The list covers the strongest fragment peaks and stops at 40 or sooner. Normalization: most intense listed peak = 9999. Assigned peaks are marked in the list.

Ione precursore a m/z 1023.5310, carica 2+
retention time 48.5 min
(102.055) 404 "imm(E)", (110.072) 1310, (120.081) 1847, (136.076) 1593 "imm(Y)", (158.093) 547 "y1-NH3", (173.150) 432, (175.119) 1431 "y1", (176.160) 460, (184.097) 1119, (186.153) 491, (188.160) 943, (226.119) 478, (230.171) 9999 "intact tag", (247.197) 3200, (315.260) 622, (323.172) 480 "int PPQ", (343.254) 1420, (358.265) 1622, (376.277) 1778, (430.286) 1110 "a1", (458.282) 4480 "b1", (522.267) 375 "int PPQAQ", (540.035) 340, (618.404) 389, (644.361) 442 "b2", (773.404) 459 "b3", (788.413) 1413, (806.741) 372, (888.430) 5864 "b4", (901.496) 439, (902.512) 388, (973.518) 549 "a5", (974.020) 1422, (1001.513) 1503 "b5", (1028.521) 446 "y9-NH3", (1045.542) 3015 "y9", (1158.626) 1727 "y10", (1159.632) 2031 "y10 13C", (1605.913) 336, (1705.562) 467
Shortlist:
1. (+229.16)-K(+100.02)WEDLPPQAQSYVR, probability 40%
2. something else, probability 60%
Observed mass: 2045.047 Da

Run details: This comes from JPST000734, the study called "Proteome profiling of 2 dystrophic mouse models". The origin of the sample is Mus musculus. Sample conditions: strain: C57BL/6 background; material: tibialis anterior muscle; health: mixed: healthy and Duchenne muscular dystrophy models; time: 80 weeks of age; multiplexed genotypes: wild type, mdx, mdx52 (3 mice each); fraction: IEF fraction 27. Enzymatic digestion was performed using trypsin. These are HCD spectra acquired on Q Exactive.